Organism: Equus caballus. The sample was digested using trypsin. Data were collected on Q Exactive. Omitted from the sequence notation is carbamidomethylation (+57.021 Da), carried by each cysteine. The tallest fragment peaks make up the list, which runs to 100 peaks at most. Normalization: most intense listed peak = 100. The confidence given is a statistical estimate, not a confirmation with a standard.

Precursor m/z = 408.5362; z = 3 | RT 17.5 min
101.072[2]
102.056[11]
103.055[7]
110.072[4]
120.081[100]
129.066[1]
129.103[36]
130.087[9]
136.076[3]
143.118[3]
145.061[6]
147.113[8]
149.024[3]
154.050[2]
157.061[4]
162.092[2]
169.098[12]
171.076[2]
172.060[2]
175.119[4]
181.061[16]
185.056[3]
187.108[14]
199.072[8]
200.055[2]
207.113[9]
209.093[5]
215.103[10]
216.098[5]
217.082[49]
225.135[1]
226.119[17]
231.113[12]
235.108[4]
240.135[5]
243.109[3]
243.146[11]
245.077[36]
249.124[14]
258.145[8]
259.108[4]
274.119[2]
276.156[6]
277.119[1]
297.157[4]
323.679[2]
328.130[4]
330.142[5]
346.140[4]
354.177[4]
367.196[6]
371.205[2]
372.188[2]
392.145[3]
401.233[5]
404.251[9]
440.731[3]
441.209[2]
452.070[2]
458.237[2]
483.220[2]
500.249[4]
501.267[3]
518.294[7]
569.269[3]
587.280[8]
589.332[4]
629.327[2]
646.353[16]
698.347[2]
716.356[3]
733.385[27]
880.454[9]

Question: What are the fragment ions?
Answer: y(1) +K at 147.11, y(2) +E at 276.16, y(3) +K at 404.25, y(4) +N at 518.29, y(5) +A at 589.33, y(6) +G at 646.35, y(6)²⁺ at 323.68, y(7) +S at 733.39, y(7)²⁺ at 367.20, y(8) +F at 880.45, y(8)²⁺ at 440.73, b(2) +VD at 215.10, y(1)-H2O at 129.10, y(1)-NH3 at 130.09, y(2)-H2O at 258.15, y(4)-NH3 at 501.27, y(6)-NH3 at 629.33, y(7)-NH3 at 716.36, a(2) at 187.11, internal SGA at 216.10, internal GAN at 243.11, internal SGAN at 330.14, internal NKE-H2O at 354.18, internal GANK at 371.21, internal NKE at 372.19, internal DEF at 392.15, imm(E) at 102.06, imm(F) at 120.08

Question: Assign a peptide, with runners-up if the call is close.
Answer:
#1 VDEFSGANKEK, 99%

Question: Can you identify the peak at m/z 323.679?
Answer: m/z 323.679, ion y(6)²⁺, the last 6 residues (GANKEK), charge 2+.